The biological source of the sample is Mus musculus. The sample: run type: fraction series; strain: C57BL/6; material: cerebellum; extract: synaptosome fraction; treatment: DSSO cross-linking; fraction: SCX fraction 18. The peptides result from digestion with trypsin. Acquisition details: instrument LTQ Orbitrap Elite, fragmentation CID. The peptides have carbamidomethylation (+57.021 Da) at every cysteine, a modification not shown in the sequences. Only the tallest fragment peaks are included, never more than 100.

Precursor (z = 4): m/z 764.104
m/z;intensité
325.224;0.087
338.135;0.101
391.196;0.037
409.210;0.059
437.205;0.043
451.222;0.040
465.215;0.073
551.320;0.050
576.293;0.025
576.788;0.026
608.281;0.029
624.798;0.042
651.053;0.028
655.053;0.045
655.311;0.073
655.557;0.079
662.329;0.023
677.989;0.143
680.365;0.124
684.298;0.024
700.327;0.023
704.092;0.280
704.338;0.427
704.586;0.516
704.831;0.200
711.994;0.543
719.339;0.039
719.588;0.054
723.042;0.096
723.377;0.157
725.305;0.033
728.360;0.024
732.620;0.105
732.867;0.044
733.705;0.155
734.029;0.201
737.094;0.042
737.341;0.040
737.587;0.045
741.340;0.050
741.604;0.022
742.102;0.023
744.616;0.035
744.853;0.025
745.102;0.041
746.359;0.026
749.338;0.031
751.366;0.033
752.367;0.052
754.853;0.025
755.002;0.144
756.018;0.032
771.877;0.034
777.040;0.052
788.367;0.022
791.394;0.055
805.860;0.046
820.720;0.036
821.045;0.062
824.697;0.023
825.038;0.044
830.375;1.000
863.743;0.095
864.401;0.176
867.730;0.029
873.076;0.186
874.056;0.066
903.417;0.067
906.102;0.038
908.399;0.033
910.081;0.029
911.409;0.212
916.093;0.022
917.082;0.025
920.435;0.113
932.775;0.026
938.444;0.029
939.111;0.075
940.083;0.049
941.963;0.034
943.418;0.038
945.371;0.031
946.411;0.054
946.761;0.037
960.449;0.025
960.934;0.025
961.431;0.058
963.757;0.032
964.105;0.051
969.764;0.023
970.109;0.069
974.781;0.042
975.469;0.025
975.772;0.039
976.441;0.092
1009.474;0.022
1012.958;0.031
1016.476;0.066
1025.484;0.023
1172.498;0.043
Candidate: [Gln->pyro-Glu]-QEPVKPEEGRDMANRIGAFGYMECSAK (prob. 0.99)
Mods: cyclisation to pyroglutamate on the N-terminus | Formula: C129H201N37O43S3 | Monoisotopic mass: 3052.3841 Da | Cleavages seen: 14 of 26 | Taxon: Mus musculus | Precursor neutral mass: 3052.387 Da | Order not shown by the fragments: Q1-E2, P6-E7, G9-R10, M12-F19, G20-Y21, S25-A26
Assignments: PVK internal (325.224); b3 (338.135); a4 (409.210); b4 (437.205); y4 (465.215); PVKPE internal (551.320); b11++ (624.798); PVKPEE internal (680.365); PEEGRD internal (684.298); y19+++ (711.994); y6 (725.305); y20+++ (755.002); b21+++ (777.040); b7 (791.394); b22+++ (820.720); y22+++ (830.375); b23+++ (863.743); y23+++ (873.076); y16++ (903.417); y24+++ (906.102); b24+++ (917.082); b8 (920.435); y25+++ (938.444); y8 (945.371); b9-NH3 (960.449); y17++ (960.934); y17++ 13C (961.431); b26+++ (969.764)